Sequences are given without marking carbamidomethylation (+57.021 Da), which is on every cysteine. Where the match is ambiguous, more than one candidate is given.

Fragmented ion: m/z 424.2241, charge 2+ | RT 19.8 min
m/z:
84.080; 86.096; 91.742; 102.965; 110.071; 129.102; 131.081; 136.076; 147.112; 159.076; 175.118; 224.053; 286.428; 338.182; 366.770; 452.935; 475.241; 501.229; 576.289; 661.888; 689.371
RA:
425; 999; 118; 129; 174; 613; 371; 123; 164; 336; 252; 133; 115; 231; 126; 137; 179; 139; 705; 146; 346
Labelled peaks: 175.118: y1 +R, 338.182: y2 +Y, 475.241: y3 +H, 576.289: y4 +T, 689.371: y5 +I, 159.076: b2 +SA, 131.081: a2, 86.096: imm(L/I), 110.071: imm(H), 136.076: imm(Y)
Top hit: SAITHYR
Estimated probability: 0.99
Runners-up: none found
Calculated mass: 846.4348 Da; Precursor mass error: -1.4 ppm; Cleavages seen: 5 of 6; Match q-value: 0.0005; Protein: RNA pseudouridine synthase (CTM59_06415, A0A2M8TP42); Species: Prevotella intermedia; Order not fixed by the main ion series: S1-A2

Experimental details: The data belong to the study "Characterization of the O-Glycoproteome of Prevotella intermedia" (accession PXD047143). The sample was sourced from Prevotella intermedia ATCC 25611 = DSM 20706. The sample: strain: ATCC 25611. The proteins had been digested by trypsin. Spectrometer: Orbitrap Fusion Lumos.